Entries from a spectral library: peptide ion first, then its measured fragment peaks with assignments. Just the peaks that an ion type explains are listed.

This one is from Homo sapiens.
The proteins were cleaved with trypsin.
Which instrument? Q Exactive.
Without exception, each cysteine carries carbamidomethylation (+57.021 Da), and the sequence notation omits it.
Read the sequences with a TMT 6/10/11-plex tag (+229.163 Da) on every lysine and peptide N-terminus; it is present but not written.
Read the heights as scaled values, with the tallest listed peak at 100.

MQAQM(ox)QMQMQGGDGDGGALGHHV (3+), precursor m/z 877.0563
101.0709 | 29 (Imm-Q)
104.0527 | 21 (Imm-M)
110.0714 | 37 (Imm-H)
230.0771 | 5 (int. GGD)
230.1703 | 24 (whole tag)
237.1344 | 5 (y2-H2O)
247.1303 | 5 (int. HH-CO)
255.1452 | 45 (y2)
260.1066 | 10 (int. QM)
275.1252 | 11 (int. HH)
276.1015 | 14 (int. QM(ox))
308.1722 | 6 (int. LGH)
332.1462 | 5 (int. GHH)
333.2153 | 9 (a1)
361.2106 | 24 (b1)
392.2041 | 8 (y3)
449.2255 | 9 (y4)
461.2743 | 8 (a2)
489.2690 | 73 (b2)
532.3115 | 15 (a3)
543.2803 | 5 (b3-NH3)
560.3063 | 71 (b3)
660.3695 | 20 (a4)
688.3651 | 100 (b4)
747.3895 | 9 (y8)
771.4022 | 36 (b5-CH4SO)
835.3999 | 41 (b5)
899.4604 | 22 (b6-CH4SO)
919.4329 | 5 (y10)
963.4579 | 16 (b6)
1030.5007 | 5 (b7-CH4SO)
1148.5045 | 4 (y13)
Certainty: very strong

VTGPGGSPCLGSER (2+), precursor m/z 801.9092
175.1187 | 28 (y1)
230.1702 | 100 (whole tag)
258.0911 | 4 (int. PC)
301.2437 | 32 (a1)
329.2392 | 32 (b1)
402.2934 | 3 (a2)
430.2916 | 11 (b2)
448.2152 | 4 (y4)
487.3084 | 5 (b3)
561.3033 | 3 (y5)
785.4338 | 12 (b7)
818.3848 | 5 (y7)
1116.5096 | 11 (y11)
1173.5281 | 14 (y12)
1274.5903 | 20 (y13)
Certainty: very strong

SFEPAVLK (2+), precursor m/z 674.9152
120.0806 | 3 (Imm-F)
141.1022 | 3 (int. PA-CO)
169.0971 | 7 (int. PA)
230.1701 | 100 (whole tag)
268.1654 | 11 (int. PAV)
277.1185 | 2 (int. FE)
289.2072 | 14 (a1)
317.2022 | 37 (b1)
376.2759 | 50 (y1)
381.2491 | 3 (int. PAVL)
436.2761 | 18 (a2)
446.2598 | 4 (b2-H2O)
464.2710 | 28 (b2)
489.3600 | 38 (y2)
565.3186 | 29 (a3)
588.4286 | 17 (y3)
593.3137 | 64 (b3)
659.4656 | 9 (y4)
690.3669 | 10 (b4)
733.4086 | 11 (a5)
756.5186 | 68 (y5)
761.4040 | 33 (b5)
832.4767 | 12 (a6)
860.4723 | 27 (b6)
867.5508 | 5 (y6-H2O)
885.5610 | 9 (y6)
973.5551 | 13 (b7)
1032.6301 | 7 (y7)
Certainty: very strong